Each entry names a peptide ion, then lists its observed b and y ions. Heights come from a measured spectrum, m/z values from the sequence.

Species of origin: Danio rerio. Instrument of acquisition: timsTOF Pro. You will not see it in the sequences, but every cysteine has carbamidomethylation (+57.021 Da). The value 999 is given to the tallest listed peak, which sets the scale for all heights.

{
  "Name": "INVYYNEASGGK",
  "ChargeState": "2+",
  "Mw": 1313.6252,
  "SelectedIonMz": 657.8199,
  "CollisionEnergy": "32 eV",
  "x": [228.134,261.156,327.203,348.188,419.225,548.267,662.310,825.374,988.437,1087.505,1201.548],
  "intensity": [725,465,520,547,137,452,424,164,999,123,301],
  "assignment": ["b2","y3","b3","y4","y5","y6","y7","y8","y9","y10","y11"]
}

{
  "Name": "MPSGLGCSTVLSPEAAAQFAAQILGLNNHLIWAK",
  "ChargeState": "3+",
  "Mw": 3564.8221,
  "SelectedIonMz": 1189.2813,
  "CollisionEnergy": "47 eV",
  "x": [218.150,373.154,384.232,404.229,486.238,517.313,630.397,639.870,703.290,767.456,795.959,831.478,881.499,891.370,905.012,990.438,1075.597,1103.522,1165.648,1188.645,1190.554,1232.161,1416.650,1540.803],
  "intensity": [865,328,731,373,537,597,492,790,790,134,403,537,373,328,999,671,388,358,298,343,492,775,134,373],
  "assignment": ["y2","b4","y6^2","y3","b5","y4","y5","y11^2","b7","y6","y14^2","y15^2","y7","b9","y16^2","b10","y20^2","b11","y10","y22^2","b12","y23^2","b14","y29^2"]
}

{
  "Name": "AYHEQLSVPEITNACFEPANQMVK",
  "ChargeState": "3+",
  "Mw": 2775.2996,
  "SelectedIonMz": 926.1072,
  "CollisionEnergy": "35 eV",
  "x": [505.280,577.777,612.281,634.320,741.865,742.352,777.383,787.413,829.384,916.456,924.935,928.452,930.933,1063.524,1154.548,1223.555,1294.592],
  "intensity": [253,253,156,349,301,313,999,108,108,132,842,108,132,493,289,108,566],
  "assignment": ["y4","b10^2","y10^2","b11^2","b13^2","b6","b14^2","y7","b7","y8","y16^2","b8","b16^2","y9","b10","y10","y11"]
}

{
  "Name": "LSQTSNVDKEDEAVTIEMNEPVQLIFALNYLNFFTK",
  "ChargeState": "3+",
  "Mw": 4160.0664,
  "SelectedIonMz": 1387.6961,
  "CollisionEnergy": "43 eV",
  "x": [248.160,395.229,517.262,542.297,656.340,709.326,730.373,758.860,769.424,802.448,809.384,845.400,865.926,930.447,932.488,964.538,1029.059,1046.531,1052.989,1086.080,1102.537,1117.510,1217.564,1279.600,1377.720,1392.684,1516.713,1558.279,1615.300],
  "intensity": [484,136,166,303,741,363,318,999,590,620,757,151,711,878,726,484,530,151,818,182,605,772,136,166,454,151,303,318,439],
  "assignment": ["y2","y3","b5","y4","y5","b13^2","b7","b14^2","y6","y13^2","b15^2","b8","b16^2","b17^2","y7","y16^2","y17^2","y8","b19^2","y18^2","b10","b20^2","b11","b23^2","y11","b25^2","b14","b28^2","b29^2"]
}

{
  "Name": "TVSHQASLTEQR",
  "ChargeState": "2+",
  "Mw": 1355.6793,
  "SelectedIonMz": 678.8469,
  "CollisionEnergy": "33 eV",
  "x": [303.178,425.214,432.220,533.268,553.273,624.310,646.352,711.342,733.384,804.421,932.480,1054.516,1069.538],
  "intensity": [999,456,604,136,579,234,358,271,456,542,579,271,308],
  "assignment": ["y2","b4","y3","y4","b5","b6","y5","b7","y6","y7","y8","b10","y9"]
}